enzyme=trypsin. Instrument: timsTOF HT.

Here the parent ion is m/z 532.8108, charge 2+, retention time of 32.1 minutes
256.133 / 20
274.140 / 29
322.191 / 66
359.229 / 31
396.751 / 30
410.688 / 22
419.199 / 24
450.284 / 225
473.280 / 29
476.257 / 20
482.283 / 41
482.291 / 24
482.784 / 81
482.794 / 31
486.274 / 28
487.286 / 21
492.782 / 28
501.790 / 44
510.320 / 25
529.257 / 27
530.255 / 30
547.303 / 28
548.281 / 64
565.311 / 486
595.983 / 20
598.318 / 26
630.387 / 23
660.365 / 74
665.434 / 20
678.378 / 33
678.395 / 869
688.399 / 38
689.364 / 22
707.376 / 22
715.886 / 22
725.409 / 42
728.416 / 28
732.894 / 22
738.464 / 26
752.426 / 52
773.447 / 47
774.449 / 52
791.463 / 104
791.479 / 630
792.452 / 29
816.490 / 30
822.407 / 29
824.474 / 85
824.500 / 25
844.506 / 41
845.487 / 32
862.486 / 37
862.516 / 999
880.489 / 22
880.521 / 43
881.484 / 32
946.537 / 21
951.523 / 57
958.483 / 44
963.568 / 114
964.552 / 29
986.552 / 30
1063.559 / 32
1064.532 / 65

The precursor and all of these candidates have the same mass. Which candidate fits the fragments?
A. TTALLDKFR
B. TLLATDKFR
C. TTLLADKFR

The peptide is TTALLDKFR (A).

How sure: 99%
What each peak is: 322.191: y2, 450.284: y3, 565.311: y4, 678.395: y5, 791.479: y6, 862.516: y7, 963.568: y8, 482.283: y8(2+), 274.140: b3, 547.303: y4-H2O, 548.281: y4-NH3, 774.449: y6-NH3, 844.506: y7-H2O, 845.487: y7-NH3, 946.537: y8-NH3, 473.280: y8-H2O(2+), 256.133: b3-H2O